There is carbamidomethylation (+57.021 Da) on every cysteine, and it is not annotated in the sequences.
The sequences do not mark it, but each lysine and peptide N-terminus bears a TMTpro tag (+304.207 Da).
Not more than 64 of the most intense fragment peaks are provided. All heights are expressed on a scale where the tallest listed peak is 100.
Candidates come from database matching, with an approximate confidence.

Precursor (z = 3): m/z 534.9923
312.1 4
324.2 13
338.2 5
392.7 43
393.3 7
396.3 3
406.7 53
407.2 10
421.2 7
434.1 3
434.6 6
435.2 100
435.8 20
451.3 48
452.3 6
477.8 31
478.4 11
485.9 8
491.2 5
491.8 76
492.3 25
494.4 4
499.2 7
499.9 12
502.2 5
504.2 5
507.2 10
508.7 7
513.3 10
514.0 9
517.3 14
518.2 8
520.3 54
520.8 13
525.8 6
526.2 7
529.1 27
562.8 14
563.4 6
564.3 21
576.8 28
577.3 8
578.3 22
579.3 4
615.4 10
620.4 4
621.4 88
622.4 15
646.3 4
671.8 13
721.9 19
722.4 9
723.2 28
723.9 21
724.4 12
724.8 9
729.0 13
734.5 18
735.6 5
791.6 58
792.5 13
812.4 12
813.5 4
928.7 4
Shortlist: {"SWPHGIGLK": "very strong"}
Modifications: only the fixed ones
Monoisotopic mass: 1601.9539 Da
Mass error: +0.7 ppm
Protein match: Cell division protein FtsQ (ftsQ, A0A291Q5R6)
Location: 114-122
Protein's organism: Streptomyces formicae
Order not shown by the fragments: S1-W2
Labelled peaks:
- y5²⁺, 396.3
- b4²⁺, 406.7
- b5²⁺, 435.2
- y1, 451.3
- y1 M+1, 452.3
- b6²⁺, 491.8
- y7²⁺, 513.3
- b7²⁺, 520.3
- parent-H2O³⁺, 529.1
- y2, 564.3
- b8²⁺, 576.8
- b2, 578.3
- b2 M+1, 579.3
- y3, 621.4
- y3 M+1, 622.4
- y4, 734.5
- y4 M+1, 735.6
- y5, 791.6
- y5 M+1, 792.5
- b4, 812.4
- b4 M+1, 813.5
- y6, 928.7

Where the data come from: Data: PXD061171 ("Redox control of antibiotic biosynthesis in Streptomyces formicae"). The material is from Streptomyces formicae. The sample: material: whole-cell biomass; medium: SFM agar; time: 5 days growth. The peptides result from digestion with trypsin. MS/MS on Orbitrap Eclipse, fragmentation by CID. Fragments were measured at unit resolution, so match them within 0.5 m/z.